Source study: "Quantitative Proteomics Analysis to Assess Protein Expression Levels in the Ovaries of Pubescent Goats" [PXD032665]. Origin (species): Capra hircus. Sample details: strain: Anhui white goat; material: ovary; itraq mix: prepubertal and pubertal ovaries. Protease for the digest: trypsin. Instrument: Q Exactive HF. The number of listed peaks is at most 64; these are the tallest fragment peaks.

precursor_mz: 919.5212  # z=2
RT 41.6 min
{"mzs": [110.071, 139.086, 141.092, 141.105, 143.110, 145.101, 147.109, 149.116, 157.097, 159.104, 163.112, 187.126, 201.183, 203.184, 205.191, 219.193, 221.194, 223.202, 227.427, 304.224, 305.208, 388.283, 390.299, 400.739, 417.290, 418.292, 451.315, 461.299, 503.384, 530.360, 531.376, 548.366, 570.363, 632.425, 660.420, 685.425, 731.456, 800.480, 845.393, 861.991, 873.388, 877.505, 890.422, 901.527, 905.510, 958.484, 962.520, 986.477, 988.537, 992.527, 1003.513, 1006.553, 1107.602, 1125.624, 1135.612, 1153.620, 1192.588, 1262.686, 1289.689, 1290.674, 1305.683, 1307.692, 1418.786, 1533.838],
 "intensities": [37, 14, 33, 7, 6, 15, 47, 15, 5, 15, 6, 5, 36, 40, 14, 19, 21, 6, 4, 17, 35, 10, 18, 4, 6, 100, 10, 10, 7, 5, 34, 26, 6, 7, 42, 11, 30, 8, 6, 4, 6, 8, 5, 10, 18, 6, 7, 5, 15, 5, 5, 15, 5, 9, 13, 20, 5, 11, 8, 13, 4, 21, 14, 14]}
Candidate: [iTRAQ8plex]-LLEAC[Propionamide]TFHK[iTRAQ8plex]P
P(correct): 0.90
Chemical formula: C70[13C]14H136N20[15N]2O21S | Monoisotopic mass: 1837.0381 Da | Precursor error: -5.6 ppm | Order not fixed by the main ion series: none
Annotated peaks:
  548.366 y2
  685.425 y3
  1107.602 y6
  1307.692 y8
  418.292 b1
  531.376 b2
  660.420 b3
  731.456 b4
  905.510 b5
  1006.553 b6
  1153.620 b7
  1290.674 b8
  861.991 b9++
  530.360 y2-H2O
  988.537 b6-H2O
  1135.612 b7-H2O
  390.299 a1
  503.384 a2
  632.425 a3
  877.505 a5
  1125.624 a7
  1262.686 a8
  570.363 int(HK[iTRAQ8plex])
  110.071 immonium H
  305.208 intact tag